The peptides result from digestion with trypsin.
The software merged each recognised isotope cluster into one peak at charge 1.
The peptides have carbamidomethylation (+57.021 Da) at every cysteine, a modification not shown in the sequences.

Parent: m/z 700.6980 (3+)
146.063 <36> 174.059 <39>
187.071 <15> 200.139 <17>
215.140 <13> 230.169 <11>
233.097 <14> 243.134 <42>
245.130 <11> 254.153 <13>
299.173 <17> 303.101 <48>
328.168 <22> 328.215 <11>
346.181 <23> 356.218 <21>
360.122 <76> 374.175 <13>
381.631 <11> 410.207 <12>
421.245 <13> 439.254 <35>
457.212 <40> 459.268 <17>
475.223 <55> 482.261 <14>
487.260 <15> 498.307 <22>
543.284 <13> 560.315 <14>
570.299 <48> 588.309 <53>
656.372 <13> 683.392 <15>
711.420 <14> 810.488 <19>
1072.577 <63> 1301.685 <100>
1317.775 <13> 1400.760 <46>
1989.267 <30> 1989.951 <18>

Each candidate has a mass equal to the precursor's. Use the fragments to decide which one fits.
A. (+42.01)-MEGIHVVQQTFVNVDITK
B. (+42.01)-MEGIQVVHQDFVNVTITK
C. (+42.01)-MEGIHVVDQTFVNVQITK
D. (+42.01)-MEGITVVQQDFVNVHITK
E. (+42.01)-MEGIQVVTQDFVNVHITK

(+42.01)-MEGIQVVTQDFVNVHITK, listed as E.

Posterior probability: 99%
Peak annotations: y4 498.307, y6 +NV 711.420, y7 +V 810.488, y9 +DF 1072.577, y11 +TQ 1301.685, y12 +V 1400.760, b1 +(+42.01)-M 174.059, b2 +E 303.101, b3 +G 360.122, a1 146.063, int(EG) 187.071, int(IT) 215.140, int(GIQ) 299.173